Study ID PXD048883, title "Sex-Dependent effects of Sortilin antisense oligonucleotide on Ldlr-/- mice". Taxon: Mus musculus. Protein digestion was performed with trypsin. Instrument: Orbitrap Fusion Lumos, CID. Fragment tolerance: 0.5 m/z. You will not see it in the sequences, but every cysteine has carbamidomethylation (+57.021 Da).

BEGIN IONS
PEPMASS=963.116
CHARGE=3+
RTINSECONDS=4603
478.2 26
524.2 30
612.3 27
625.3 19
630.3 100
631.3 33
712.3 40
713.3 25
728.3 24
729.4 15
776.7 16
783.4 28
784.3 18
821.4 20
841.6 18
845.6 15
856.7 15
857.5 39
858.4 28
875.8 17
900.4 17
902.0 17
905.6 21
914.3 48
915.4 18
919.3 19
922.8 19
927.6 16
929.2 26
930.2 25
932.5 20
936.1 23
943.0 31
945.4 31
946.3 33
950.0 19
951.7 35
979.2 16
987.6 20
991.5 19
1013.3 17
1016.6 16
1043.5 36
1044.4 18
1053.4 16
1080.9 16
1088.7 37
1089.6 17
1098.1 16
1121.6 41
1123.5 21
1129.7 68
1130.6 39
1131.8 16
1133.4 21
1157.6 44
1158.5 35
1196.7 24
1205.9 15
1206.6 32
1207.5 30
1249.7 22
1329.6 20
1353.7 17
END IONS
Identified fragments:
524.2 → y4
728.3 → y6 +GF
857.5 → y7 +E
1157.6 → y10 +GNE
1329.6 → y12 +TA
1129.7 → y21²⁺
630.3 → b7
1133.4 → b12
612.3 → b7-H2O
821.4 → b17-H2O²⁺
951.7 → y17²⁺ or b20²⁺
1080.9 → y20²⁺ or b22²⁺
631.3 → b7 isotope
858.4 → y7 isotope
1158.5 → y10 isotope
First choice: MGPSSAVPGDSM[Oxidation]QLAITAGNEEGFFTTR
Probability: 75%
Not ruled out: M[Oxidation]GPSSAVPGDSMQLAITAGNEEGFFTTR (10%)
Protein match: Isoform C of Fibulin-1 (Fbln1, Q08879-2) | Residues: 608-635 | Observed mass: 2886.326 Da